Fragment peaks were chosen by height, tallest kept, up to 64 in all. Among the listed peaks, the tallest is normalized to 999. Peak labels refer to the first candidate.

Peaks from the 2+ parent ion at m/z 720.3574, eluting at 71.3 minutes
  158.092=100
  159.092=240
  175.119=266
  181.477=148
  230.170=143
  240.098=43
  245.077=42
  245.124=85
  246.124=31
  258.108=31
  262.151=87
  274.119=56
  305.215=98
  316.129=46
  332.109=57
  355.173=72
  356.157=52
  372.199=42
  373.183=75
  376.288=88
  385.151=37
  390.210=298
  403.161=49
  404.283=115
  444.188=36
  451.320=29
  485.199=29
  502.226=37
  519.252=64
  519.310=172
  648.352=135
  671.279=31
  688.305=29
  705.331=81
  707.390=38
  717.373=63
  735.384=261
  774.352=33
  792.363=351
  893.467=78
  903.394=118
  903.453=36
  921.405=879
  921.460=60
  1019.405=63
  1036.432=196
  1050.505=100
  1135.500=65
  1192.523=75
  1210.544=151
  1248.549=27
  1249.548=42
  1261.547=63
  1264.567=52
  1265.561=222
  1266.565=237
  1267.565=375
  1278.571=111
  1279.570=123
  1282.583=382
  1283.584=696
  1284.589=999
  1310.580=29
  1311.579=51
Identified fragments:
y1: 175.119
y2: 262.151
y3: 390.210
y4: 519.252
y5: 705.331
y6: 792.363
y7: 921.405
y8: 1036.432
b1: 404.283
b2: 519.310
b3: 648.352
b4: 735.384
b5: 921.460
b6: 1050.505
y1-NH3: 158.092
y2-NH3: 245.124
y3-H2O: 372.199
y3-NH3: 373.183
y4-NH3: 502.226
y5-NH3: 688.305
y6-H2O: 774.352
y7-H2O: 903.394
y8-NH3: 1019.405
b4-H2O: 717.373
b5-H2O: 903.453
a1: 376.288
a4: 707.390
a5: 893.467
int(EQ-H2O): 240.098
int(DE): 245.077
int(SW-CO): 246.124
int(EQ): 258.108
int(SW): 274.119
int(WE): 316.129
int(DES): 332.109
int(ESW-H2O): 385.151
int(ESW): 403.161
int(WEQ): 444.188
imm. W: 159.092
intact tag: 305.215
Candidate peptides:
1) (+304.21)-VDESWEQSR, 0.99
Modifications: a TMTpro tag on the N-terminus
Calculated mass: 1438.7013 Da
Precursor error: -0.7 ppm
Matched intensity: 53%
Cleavages seen: 8 of 8
Protein's organism: Mus musculus
Neutral mass: 1438.700 Da
Order not fixed by the main ion series: none

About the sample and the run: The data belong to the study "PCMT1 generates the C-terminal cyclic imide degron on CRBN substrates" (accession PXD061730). Organisms in this study: Homo sapiens and Mus musculus. Recorded for this sample: run type: fraction series; material: hippocampus; tmt channels: wild type and Crbn knockout mice (4 each); fraction: 7. The protein sample was treated with trypsin for digestion. Acquisition details: instrument Orbitrap Eclipse, fragmentation HCD.